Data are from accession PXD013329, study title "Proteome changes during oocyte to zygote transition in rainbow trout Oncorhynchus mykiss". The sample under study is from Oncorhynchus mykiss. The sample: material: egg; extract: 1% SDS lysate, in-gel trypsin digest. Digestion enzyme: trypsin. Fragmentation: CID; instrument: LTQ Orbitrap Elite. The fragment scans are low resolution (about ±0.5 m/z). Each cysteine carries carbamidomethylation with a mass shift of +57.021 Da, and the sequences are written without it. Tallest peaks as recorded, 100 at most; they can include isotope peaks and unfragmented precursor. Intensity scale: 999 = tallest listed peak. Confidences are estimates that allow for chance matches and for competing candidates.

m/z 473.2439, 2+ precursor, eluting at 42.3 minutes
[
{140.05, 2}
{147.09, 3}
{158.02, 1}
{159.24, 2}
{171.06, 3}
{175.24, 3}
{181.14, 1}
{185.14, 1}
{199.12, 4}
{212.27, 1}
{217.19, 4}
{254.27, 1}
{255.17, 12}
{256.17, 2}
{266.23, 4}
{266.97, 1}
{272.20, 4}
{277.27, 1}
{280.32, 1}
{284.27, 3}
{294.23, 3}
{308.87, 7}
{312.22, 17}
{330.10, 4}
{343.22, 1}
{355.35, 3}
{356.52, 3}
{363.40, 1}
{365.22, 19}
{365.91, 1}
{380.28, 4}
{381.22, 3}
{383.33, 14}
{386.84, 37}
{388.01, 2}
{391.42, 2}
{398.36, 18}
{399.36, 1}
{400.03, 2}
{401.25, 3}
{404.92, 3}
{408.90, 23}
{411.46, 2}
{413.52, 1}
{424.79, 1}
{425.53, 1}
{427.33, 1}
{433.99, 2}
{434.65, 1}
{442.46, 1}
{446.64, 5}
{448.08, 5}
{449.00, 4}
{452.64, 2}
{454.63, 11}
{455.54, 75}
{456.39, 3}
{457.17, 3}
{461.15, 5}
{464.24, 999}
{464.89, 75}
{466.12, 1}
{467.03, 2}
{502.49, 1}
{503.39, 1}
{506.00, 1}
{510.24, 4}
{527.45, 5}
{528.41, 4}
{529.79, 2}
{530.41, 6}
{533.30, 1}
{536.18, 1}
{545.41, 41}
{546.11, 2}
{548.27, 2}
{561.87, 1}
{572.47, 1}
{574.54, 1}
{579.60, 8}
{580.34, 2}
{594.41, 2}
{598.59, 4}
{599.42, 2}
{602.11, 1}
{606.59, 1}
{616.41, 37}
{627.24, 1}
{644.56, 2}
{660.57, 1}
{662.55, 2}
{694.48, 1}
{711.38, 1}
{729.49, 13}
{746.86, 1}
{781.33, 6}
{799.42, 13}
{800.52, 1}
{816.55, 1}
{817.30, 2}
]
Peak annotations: y7++ at 408.90, parent-H2O++ at 464.24, y4 at 545.41, y5 at 616.41
Match: ESLAFNHK, almost certain, 99%
Calculated mass: 944.4716 Da
Error: +1.8 ppm
Measured neutral mass: 944.473 Da
Peptide ends: one end was not made by the enzyme
Order not shown by the fragments: S2-L3, F5-K8